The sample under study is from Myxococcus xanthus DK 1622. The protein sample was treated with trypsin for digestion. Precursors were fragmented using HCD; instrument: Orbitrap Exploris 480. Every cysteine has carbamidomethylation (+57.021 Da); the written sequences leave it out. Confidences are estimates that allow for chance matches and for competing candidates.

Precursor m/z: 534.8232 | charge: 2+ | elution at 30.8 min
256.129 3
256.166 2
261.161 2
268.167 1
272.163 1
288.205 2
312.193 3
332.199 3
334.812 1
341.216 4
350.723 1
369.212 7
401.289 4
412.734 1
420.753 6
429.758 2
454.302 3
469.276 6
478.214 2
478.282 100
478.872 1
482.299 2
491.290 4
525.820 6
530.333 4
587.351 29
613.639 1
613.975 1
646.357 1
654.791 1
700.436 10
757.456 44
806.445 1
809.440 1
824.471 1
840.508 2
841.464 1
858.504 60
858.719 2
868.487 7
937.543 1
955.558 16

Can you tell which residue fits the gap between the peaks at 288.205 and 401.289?
The difference is 113.084, which corresponds to leucine or isoleucine (L/I), residue mass 113.084.

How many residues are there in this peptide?
It contains 10 residues.

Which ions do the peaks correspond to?
256.129 internal PTG; 272.163 internal TGL; 288.205 y2; 312.193 b3; 341.216 a4; 350.723 y6++; 369.212 b4; 401.289 y3; 420.753 y8-H2O++; 429.758 y8++; 454.302 a5; 469.276 y9-H2O++; 478.282 y9++; 482.299 b5; 525.820 p-H2O++; 530.333 y4; 587.351 y5; 700.436 y6; 757.456 y7; 840.508 y8-H2O; 858.504 y8; 937.543 y9-H2O; 955.558 y9

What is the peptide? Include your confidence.
LPTGLGELLR
Conf.: firm

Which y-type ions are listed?
y2, y3, y4, y5, y6, y7, y8 and y9.

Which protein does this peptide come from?
Serine/threonine-protein kinase pkn2 (pkn2, P54736), residues 591 to 600; it is shared, with other genes numbering 1.

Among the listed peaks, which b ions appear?
b3, b4 and b5.

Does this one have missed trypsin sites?
Missed sites: 0.